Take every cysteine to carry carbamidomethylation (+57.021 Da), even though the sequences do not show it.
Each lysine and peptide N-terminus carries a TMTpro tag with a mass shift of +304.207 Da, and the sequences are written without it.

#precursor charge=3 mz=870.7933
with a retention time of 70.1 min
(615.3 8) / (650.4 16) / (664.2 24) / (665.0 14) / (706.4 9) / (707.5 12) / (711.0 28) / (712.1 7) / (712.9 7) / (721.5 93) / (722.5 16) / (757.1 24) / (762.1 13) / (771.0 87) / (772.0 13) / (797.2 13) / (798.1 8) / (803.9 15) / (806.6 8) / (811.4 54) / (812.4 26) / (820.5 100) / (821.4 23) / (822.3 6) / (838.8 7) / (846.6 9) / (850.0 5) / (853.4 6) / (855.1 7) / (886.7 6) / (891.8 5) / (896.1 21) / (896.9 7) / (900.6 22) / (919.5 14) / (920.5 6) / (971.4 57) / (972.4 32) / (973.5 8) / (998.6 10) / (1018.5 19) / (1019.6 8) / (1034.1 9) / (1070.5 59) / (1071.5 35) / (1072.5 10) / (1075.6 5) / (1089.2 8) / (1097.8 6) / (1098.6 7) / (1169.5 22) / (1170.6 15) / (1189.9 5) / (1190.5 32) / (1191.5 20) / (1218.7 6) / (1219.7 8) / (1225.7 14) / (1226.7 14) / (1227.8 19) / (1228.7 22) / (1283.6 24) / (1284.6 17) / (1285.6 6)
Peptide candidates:
#1 EALSDVVGDHNVVCPVAQLAGR - 99%
PTMs: only the fixed ones
Error: +0.9 ppm
Intensity explained: 69%
Bond coverage: 13 of 21
Organism: Homo sapiens
Measured neutral mass: 2609.358 Da
Assigned peaks: [(615.3, "y6"), (811.4, "y8"), (971.4, "y9"), (1070.5, "y10"), (1169.5, "y11"), (1283.6, "y12"), (711.0, "y13^2+"), (797.2, "y15^2+"), (846.6, "y16^2+"), (896.1, "y17^2+"), (919.5, "b6"), (1018.5, "b7"), (1075.6, "b8"), (1190.5, "b9"), (721.5, "b11^2+"), (771.0, "b12^2+"), (820.5, "b13^2+"), (900.6, "b14^2+"), (998.6, "b16^2+"), (1034.1, "b17^2+"), (1218.7, "b21^2+"), (1089.2, "y21^2+ or b18-H2O^2+"), (812.4, "y8 13C"), (920.5, "b6 13C"), (972.4, "y9 13C"), (1019.6, "b7 13C"), (1071.5, "y10 13C"), (1170.6, "y11 13C"), (1191.5, "b9 13C"), (1284.6, "y12 13C")]

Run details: organism=Homo sapiens. Sample conditions: material: retina (macular punch inferior to fovea); mixed in multiplex: post-mortem interval 12 h and 18 h, 7 donors; fraction: high pH fraction 25% acetonitrile. Proteolysis was carried out with trypsin. Data were collected with CID fragmentation on Orbitrap Eclipse. Expect fragment mass errors of up to 0.5 m/z.